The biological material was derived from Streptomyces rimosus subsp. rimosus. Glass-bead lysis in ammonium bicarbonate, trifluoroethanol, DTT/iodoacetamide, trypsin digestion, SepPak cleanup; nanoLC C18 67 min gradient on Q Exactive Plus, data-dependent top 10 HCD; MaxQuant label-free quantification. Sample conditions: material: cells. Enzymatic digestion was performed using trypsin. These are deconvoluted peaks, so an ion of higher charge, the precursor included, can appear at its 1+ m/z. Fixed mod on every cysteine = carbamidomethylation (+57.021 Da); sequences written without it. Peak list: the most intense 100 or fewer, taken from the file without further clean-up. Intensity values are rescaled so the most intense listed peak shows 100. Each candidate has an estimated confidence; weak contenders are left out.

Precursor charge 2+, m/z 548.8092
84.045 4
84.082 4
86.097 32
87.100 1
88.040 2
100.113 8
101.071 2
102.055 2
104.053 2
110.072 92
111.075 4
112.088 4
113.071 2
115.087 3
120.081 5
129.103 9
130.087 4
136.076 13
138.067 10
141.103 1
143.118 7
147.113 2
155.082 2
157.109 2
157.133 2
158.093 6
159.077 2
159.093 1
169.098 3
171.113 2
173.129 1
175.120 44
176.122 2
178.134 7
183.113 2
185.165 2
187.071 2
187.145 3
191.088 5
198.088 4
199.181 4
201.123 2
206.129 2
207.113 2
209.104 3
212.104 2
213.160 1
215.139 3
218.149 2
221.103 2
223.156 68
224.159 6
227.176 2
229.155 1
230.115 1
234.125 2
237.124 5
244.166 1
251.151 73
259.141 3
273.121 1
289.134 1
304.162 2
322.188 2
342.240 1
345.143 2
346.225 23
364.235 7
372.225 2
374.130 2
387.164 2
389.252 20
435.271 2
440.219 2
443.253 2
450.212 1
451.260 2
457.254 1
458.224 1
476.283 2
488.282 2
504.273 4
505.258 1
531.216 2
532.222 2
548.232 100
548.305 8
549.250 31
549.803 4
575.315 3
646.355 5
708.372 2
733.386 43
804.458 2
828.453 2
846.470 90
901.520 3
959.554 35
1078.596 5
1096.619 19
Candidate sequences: {"HLISAADLTR": 0.99}
Formula: C47H81N15O15 | Precursor mass error: +0.2 ppm | Cleavages seen: 8 of 9 | Protein: Aspartate carbamoyltransferase (pyrB, A0ABY3ZA94) | Location: 4-13 | Organism: Streptomyces rimosus | Order not fixed by the main ion series: L8-T9
What each peak is: 110.072 is immonium H; 846.470 is y8; 251.151 is b2; 223.156 is a2; 175.120 is y1; 733.386 is y7; 959.554 is y9; 86.097 is immonium L/I; 346.225 is b3-H2O; 389.252 is y3; 1096.619 is precursor; 364.235 is b3; 158.093 is y1-NH3; 224.159 is a2 iso1; 646.355 is y6; 111.075 is immonium H iso1; 504.273 is y4; 112.088 is immonium R-NH3; 199.181 is int(LI-CO); 575.315 is y5; 259.141 is y2-NH3; 215.139 is int(LT); 187.145 is int(LT-CO); 176.122 is y1 iso1; 227.176 is int(LI); 828.453 is y8-H2O; 187.071 is int(AD); 159.077 is int(SA); 212.104 is int(SAA-H2O); 157.109 is y1-H2O; 345.143 is int(SAAD); 708.372 is b7; 201.123 is int(IS); 183.113 is int(IS-H2O); 88.040 is immonium D; 372.225 is y3-NH3; 230.115 is int(SAA); 173.129 is int(IS-CO); 87.100 is immonium L/I iso1